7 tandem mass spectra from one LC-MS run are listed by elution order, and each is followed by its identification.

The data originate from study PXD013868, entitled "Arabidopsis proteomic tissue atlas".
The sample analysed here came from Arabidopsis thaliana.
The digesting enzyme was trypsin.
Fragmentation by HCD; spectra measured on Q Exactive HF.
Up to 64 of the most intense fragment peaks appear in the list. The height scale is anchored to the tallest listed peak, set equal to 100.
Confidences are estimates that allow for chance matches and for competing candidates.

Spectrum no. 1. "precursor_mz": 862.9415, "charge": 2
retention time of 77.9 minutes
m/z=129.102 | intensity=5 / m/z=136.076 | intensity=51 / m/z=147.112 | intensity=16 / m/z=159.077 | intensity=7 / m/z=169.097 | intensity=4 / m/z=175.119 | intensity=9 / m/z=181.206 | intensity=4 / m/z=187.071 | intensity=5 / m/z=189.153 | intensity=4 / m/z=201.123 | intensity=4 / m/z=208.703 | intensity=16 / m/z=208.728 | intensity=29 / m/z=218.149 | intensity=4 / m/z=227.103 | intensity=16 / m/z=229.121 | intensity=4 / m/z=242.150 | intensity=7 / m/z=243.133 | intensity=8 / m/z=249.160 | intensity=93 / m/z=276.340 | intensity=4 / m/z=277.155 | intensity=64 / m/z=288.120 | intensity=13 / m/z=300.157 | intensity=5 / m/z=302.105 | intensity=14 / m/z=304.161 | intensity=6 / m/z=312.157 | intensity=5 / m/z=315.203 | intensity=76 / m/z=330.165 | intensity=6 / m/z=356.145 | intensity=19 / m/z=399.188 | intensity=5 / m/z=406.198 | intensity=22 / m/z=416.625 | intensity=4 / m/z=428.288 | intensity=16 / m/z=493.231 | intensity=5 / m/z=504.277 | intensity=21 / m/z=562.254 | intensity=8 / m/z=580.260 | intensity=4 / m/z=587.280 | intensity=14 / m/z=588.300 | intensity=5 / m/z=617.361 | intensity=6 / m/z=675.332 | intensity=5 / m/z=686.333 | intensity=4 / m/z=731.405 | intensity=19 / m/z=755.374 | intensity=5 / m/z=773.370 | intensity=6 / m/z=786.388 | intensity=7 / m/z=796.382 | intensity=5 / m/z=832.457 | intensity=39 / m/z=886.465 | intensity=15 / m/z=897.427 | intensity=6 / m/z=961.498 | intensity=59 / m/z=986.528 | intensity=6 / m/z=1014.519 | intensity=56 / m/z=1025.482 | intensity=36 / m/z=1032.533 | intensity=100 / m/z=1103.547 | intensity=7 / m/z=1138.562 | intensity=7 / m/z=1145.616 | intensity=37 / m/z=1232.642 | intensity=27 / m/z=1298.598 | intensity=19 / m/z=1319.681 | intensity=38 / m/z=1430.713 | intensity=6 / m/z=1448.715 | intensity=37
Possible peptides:
- YLESSLAETNLSLER | confident
Elemental formula: C74H121N19O28
Bond coverage: 12 of 14
Observed mass: 1723.868 Da
Residues whose order the peaks leave open: Y1-L2, S12-L13
Matched peaks: [(175.119, "y1"), (304.161, "y2"), (504.277, "y4"), (617.361, "y5"), (731.405, "y6"), (832.457, "y7"), (961.498, "y8"), (1032.533, "y9"), (1145.616, "y10"), (1232.642, "y11"), (1319.681, "y12"), (1448.715, "y13"), (277.155, "b2"), (406.198, "b3"), (493.231, "b4"), (580.260, "b5"), (1014.519, "y9-H2O"), (1430.713, "y13-H2O"), (562.254, "b5-H2O"), (675.332, "b6-H2O"), (249.160, "a2"), (201.123, "internal SL"), (243.133, "internal LE"), (312.157, "internal LES-H2O"), (330.165, "internal LES"), (136.076, "Imm-Y")]
Likely interfering peptide: GELQC[Carbamidomethyl]IGATTLDEYR (2+), giving b2 187.071, b3 300.157, y6 796.382, y7 897.427, y11 1298.598

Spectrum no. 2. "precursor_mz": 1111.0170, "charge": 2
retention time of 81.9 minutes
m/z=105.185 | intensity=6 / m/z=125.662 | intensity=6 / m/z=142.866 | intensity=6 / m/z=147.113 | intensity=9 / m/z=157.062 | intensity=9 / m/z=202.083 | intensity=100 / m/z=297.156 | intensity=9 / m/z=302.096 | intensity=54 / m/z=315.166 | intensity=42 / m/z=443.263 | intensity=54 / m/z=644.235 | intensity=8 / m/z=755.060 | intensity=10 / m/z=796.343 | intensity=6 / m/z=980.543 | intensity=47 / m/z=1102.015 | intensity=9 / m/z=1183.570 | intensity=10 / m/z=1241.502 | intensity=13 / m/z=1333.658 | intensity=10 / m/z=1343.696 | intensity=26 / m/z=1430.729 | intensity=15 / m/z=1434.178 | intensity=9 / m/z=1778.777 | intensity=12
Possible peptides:
- SDMYFFSPEHPPLTEPAQK | fairly confident
Elemental formula: C102H145N23O31S
Bond coverage: 6 of 18
Observed mass: 2220.019 Da
Residues whose order the peaks leave open: S1-F5, P8-H10, P11-E15, P16-Q18
Matched peaks: [(147.113, "y1"), (443.263, "y4"), (980.543, "y9"), (1343.696, "y12"), (1430.729, "y13"), (644.235, "b5"), (1241.502, "b10"), (1778.777, "b15"), (1102.015, "p-H2O^2"), (297.156, "internal PAQ")]

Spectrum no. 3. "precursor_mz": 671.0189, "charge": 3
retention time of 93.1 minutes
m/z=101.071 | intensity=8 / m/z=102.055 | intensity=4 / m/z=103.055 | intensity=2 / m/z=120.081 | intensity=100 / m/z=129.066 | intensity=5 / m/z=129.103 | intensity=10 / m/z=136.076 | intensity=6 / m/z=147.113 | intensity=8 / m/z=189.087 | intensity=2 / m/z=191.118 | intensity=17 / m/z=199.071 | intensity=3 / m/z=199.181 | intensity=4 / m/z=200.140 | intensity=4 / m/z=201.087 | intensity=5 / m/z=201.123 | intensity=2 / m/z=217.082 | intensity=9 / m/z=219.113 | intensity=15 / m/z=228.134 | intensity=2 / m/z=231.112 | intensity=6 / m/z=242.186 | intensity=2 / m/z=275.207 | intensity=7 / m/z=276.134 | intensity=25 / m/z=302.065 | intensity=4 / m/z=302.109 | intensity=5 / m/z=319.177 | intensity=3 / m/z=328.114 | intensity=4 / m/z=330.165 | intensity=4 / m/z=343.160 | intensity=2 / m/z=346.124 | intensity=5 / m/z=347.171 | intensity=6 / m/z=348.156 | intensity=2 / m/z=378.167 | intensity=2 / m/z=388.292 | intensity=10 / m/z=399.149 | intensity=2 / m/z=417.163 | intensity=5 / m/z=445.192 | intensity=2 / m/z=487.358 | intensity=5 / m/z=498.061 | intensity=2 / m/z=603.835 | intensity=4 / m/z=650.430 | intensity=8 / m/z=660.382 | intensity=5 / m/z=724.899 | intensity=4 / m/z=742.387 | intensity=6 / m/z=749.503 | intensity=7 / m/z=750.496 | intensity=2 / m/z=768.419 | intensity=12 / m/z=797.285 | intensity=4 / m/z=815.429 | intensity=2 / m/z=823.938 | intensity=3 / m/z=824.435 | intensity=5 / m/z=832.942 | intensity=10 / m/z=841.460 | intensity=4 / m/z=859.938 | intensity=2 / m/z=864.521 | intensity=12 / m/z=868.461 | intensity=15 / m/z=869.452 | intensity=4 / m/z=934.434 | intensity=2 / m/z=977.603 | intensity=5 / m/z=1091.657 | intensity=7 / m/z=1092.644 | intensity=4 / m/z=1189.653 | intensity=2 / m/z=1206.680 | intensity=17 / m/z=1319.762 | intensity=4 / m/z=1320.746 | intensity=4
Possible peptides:
- GAFAESEIDNLDVYVLKK | confident
Elemental formula: C91H143N21O30
Bond coverage: 15 of 17
Observed mass: 2010.035 Da
Residues whose order the peaks leave open: G1-A2, D12-V13
Matched peaks: [(147.113, "y1"), (275.207, "y2"), (388.292, "y3"), (487.358, "y4"), (650.430, "y5"), (864.521, "y7"), (977.603, "y8"), (1091.657, "y9"), (1206.680, "y10"), (603.835, "y10^2"), (1319.762, "y11"), (660.382, "y11^2"), (724.899, "y12^2"), (768.419, "y13^2"), (832.942, "y14^2"), (868.461, "y15^2"), (129.066, "b2"), (276.134, "b3"), (347.171, "b4"), (129.103, "y1-H2O"), (1189.653, "y10-NH3"), (823.938, "y14-H2O^2"), (824.435, "y14-NH3^2"), (859.938, "y15-NH3^2"), (101.071, "a2"), (319.177, "a4"), (189.087, "internal ES-CO"), (191.118, "internal AF-CO"), (199.071, "internal ES-H2O"), (200.140, "internal NL-CO"), (201.087, "internal AE"), (217.082, "internal ES"), (219.113, "internal AF"), (228.134, "internal NL"), (242.186, "internal LK"), (328.114, "internal ESE-H2O"), (330.165, "internal SEI"), (343.160, "internal IDN"), (346.124, "internal ESE"), (348.156, "internal FAE"), (378.167, "internal DVY"), (417.163, "internal AESE"), (445.192, "internal SEID"), (102.055, "Imm-E"), (120.081, "Imm-F"), (136.076, "Imm-Y")]

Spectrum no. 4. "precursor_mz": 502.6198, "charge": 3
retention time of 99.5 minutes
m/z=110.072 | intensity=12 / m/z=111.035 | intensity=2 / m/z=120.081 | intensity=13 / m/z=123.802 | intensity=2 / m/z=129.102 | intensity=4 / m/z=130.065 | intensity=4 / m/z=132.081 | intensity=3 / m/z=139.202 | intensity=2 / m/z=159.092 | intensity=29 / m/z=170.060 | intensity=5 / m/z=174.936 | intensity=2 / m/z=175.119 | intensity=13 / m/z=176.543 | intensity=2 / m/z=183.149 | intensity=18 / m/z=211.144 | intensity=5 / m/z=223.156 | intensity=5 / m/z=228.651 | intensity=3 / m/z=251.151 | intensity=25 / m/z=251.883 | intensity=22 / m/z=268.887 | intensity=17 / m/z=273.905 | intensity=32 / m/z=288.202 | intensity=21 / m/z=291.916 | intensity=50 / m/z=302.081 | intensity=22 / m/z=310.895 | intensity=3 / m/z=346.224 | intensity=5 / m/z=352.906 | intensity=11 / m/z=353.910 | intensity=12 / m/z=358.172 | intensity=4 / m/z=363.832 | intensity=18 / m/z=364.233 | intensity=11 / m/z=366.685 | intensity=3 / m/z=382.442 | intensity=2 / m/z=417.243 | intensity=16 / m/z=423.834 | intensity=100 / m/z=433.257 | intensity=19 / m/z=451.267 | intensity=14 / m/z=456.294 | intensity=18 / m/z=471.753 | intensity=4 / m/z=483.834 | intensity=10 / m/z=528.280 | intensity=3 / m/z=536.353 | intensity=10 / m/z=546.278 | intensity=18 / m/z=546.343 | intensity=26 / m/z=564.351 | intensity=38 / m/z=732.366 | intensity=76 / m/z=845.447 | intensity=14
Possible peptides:
- HLISIPIWEELR | confident
Elemental formula: C71H112N18O18
Bond coverage: 10 of 11
Observed mass: 1504.838 Da
Residues whose order the peaks leave open: H1-L2
Matched peaks: [(175.119, "y1"), (288.202, "y2"), (417.243, "y3"), (546.278, "y4"), (732.366, "y5"), (366.685, "y5^2"), (845.447, "y6"), (471.753, "y7^2"), (251.151, "b2"), (364.233, "b3"), (451.267, "b4"), (564.351, "b5"), (528.280, "y4-H2O"), (358.172, "y5-NH3^2"), (346.224, "b3-H2O"), (433.257, "b4-H2O"), (546.343, "b5-H2O"), (223.156, "a2"), (536.353, "a5"), (183.149, "internal IP-CO"), (211.144, "internal IP"), (110.072, "Imm-H"), (159.092, "Imm-W")]

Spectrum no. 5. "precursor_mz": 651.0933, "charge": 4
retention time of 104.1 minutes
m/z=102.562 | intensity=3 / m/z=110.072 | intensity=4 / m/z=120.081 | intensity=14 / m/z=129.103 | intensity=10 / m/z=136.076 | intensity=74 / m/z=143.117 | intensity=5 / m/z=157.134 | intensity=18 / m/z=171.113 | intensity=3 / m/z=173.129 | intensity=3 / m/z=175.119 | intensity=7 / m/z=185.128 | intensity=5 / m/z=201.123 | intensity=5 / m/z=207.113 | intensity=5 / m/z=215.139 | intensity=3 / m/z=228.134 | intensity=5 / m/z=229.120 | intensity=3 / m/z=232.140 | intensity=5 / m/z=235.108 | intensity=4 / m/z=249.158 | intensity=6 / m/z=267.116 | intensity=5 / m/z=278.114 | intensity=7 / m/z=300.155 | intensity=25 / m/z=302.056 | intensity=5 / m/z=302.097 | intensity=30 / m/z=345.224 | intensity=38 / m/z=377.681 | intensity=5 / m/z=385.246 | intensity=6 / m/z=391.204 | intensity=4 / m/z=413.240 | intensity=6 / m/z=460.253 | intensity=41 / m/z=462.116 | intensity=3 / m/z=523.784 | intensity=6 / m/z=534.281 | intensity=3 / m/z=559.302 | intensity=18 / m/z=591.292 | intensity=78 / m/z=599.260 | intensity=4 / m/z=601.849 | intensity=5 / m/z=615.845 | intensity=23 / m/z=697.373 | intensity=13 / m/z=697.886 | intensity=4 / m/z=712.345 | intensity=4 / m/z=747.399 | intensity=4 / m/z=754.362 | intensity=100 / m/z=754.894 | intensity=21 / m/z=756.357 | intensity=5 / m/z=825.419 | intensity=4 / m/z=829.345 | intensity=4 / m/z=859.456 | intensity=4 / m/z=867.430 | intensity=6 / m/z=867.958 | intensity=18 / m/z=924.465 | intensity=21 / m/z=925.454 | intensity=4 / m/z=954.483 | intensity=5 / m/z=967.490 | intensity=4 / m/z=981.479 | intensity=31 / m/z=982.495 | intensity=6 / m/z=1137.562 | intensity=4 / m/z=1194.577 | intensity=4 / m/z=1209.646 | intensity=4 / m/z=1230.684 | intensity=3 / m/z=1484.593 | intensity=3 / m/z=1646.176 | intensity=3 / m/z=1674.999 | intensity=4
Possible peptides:
- AIDLKPGHVDALYNLGGLYMDLGR | confident
Elemental formula: C117H185N31O34S
Bond coverage: 17 of 23
Observed mass: 2600.344 Da
Residues whose order the peaks leave open: A1-I2, K5-P6, G7-D10, N14-L15
Matched peaks: [(175.119, "y1"), (232.140, "y2"), (345.224, "y3"), (460.253, "y4"), (591.292, "y5"), (754.362, "y6"), (377.681, "y6^2"), (867.430, "y7"), (924.465, "y8"), (981.479, "y9"), (982.495, "y18^2"), (185.128, "b2"), (300.155, "b3"), (413.240, "b4"), (523.784, "b10^2"), (559.302, "b11^2"), (1230.684, "b12"), (615.845, "b12^2"), (697.373, "b13^2"), (867.958, "b17^2"), (859.456, "b17-NH3^2"), (157.134, "a2"), (385.246, "a4"), (143.117, "internal LG-CO"), (171.113, "internal LG"), (201.123, "internal ID-CO"), (228.134, "internal NL"), (229.120, "internal ID"), (278.114, "internal YN"), (110.072, "Imm-H"), (136.076, "Imm-Y")]

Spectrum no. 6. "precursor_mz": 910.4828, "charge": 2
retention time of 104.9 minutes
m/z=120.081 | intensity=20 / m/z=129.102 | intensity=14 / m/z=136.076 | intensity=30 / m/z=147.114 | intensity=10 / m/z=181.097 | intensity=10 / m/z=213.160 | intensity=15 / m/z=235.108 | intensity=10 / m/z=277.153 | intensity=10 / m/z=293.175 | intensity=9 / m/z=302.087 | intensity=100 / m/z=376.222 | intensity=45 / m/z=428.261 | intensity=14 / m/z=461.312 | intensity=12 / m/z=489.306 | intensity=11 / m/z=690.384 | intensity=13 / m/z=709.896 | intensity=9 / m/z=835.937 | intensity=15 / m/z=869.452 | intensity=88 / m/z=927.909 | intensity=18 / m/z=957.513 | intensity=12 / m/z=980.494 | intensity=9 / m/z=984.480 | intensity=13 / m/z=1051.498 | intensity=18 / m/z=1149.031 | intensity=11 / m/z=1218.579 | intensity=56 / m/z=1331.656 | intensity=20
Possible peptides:
- VLYLLSFDPTNEPVGR | fairly confident
Elemental formula: C84H130N20O25
Bond coverage: 7 of 15
Observed mass: 1818.951 Da
Residues whose order the peaks leave open: V1-L2, S6-F7, P9-E12, P13-R16
Matched peaks: [(428.261, "y4"), (869.452, "y8"), (984.480, "y9"), (1218.579, "y11"), (1331.656, "y12"), (213.160, "b2"), (376.222, "b3"), (489.306, "b4"), (461.312, "a4"), (235.108, "internal SF"), (277.153, "internal LY"), (120.081, "Imm-F"), (136.076, "Imm-Y")]

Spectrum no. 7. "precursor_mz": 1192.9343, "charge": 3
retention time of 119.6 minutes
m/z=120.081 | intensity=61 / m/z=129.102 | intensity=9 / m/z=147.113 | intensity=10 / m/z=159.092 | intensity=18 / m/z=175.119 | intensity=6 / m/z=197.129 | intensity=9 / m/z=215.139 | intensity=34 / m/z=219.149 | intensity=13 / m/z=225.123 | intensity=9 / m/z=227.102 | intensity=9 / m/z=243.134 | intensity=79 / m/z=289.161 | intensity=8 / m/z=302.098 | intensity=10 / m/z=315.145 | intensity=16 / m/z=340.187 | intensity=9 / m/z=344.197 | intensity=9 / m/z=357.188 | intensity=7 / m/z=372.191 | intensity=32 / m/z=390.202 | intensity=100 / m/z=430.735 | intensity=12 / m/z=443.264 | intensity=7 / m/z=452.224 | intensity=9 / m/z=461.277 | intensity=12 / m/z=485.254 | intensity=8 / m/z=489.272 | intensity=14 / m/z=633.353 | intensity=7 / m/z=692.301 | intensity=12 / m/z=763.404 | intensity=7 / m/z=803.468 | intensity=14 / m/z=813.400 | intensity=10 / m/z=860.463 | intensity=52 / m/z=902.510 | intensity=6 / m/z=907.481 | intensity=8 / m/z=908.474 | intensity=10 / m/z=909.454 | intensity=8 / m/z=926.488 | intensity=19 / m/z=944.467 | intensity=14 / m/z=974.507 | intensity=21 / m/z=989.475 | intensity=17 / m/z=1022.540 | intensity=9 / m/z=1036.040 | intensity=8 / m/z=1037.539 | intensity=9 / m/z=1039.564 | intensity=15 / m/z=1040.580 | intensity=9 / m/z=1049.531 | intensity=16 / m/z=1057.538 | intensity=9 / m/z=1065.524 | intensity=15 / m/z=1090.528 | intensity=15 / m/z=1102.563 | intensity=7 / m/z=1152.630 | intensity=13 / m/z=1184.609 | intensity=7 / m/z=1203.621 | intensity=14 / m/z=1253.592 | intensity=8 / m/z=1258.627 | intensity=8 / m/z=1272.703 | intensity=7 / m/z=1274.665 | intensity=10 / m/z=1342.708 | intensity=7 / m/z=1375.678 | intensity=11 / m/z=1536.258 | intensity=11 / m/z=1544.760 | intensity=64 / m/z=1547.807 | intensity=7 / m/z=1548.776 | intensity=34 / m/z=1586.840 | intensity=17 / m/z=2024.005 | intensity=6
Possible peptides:
- ELFVPELSETISAHPNFMLFATQNPPTLYGGR | fairly confident
Elemental formula: C164H246N40O48S
Bond coverage: 12 of 31
Observed mass: 3575.781 Da
Residues whose order the peaks leave open: E1-L2, P5-H14, P15-A21, P26-L28
Matched peaks: [(175.119, "y1"), (289.161, "y3"), (452.224, "y4"), (763.404, "y7"), (860.463, "y8"), (430.735, "y8^2"), (974.507, "y9"), (1102.563, "y10"), (1203.621, "y11"), (2024.005, "y18"), (1544.760, "y28^2"), (243.134, "b2"), (390.202, "b3"), (489.272, "b4"), (1258.627, "y23-NH3^2"), (1536.258, "y28-NH3^2"), (225.123, "b2-H2O"), (372.191, "b3-H2O"), (215.139, "a2"), (461.277, "a4"), (197.129, "internal VP"), (227.102, "internal PE"), (340.187, "internal PEL"), (344.197, "internal FVP"), (120.081, "Imm-F")]